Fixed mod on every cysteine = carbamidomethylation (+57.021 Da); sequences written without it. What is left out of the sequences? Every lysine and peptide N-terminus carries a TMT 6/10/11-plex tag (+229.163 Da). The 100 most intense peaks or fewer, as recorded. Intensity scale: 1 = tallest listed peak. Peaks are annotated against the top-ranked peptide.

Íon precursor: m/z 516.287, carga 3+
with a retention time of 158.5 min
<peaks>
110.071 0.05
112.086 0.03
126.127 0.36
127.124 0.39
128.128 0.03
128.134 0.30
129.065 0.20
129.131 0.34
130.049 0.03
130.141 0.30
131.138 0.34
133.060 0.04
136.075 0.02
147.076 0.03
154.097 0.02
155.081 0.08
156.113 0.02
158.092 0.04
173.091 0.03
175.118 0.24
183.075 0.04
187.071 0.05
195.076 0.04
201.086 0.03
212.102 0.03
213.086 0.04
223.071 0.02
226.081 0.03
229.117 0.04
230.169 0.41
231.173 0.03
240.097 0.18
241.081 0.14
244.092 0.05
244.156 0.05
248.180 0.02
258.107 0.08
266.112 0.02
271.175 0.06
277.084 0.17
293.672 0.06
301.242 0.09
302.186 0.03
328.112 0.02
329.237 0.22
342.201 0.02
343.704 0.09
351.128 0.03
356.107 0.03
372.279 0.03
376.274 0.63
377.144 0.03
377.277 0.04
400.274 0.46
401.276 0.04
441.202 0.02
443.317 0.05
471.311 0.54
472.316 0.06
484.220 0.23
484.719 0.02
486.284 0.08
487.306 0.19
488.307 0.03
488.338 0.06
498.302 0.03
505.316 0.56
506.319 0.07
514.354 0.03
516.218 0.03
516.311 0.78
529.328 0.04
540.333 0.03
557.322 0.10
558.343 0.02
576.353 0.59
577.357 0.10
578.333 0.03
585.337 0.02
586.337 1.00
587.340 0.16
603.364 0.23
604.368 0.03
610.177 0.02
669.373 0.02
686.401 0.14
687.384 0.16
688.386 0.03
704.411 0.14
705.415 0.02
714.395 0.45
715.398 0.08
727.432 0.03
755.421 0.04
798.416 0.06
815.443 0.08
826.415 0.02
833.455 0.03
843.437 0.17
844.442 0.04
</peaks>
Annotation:
376.274	y1
505.316	y2
576.353	y3
704.411	y4
833.455	y5
329.237	b1
400.274	b2
471.311	b3
586.337	b4
714.395	b5
843.437	b6
487.306	y2-H2O
244.156	y2-H2O 2+
558.343	y3-H2O
686.401	y4-H2O
687.384	y4-NH3
343.704	y4-H2O 2+
815.443	y5-H2O
826.415	b6-NH3
301.242	a1
372.279	a2
443.317	a3
173.091	int. AE-CO
183.075	int. AE-H2O
187.071	int. AD
201.086	int. AE
240.097	int. QE-H2O
244.092	int. DQ
258.107	int. QE
230.169	tag ion
126.127	reporter ion
127.124	reporter ion
128.128	reporter ion
128.134	reporter ion
129.131	reporter ion
130.141	reporter ion
131.138	reporter ion
231.173	tag ion 13C
377.277	y1 13C
401.276	b2 13C
472.316	b3 13C
488.307	y2-H2O 13C
506.319	y2 13C
577.357	y3 13C
587.340	b4 13C
688.386	y4-NH3 13C
705.415	y4 13C
715.398	b5 13C
844.442	b6 13C
Putative peptide: VAADQEQAEK
Estimated probability: 99%
Alternative assignments: n/a
Monoisotopic mass: 1545.8404 Da | Share of listed intensity explained: 72% | Backbone bonds with an ion: 9 of 9 | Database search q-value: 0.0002 | Organism: Chlamydomonas reinhardtii | Neutral mass: 1545.839 Da

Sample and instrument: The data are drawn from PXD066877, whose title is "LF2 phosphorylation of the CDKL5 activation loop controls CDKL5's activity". The sample comes from Chlamydomonas reinhardtii. Sample details: method: TMT 6-plex, Q Exactive Plus. Peptides were generated by digestion with trypsin. These are HCD spectra.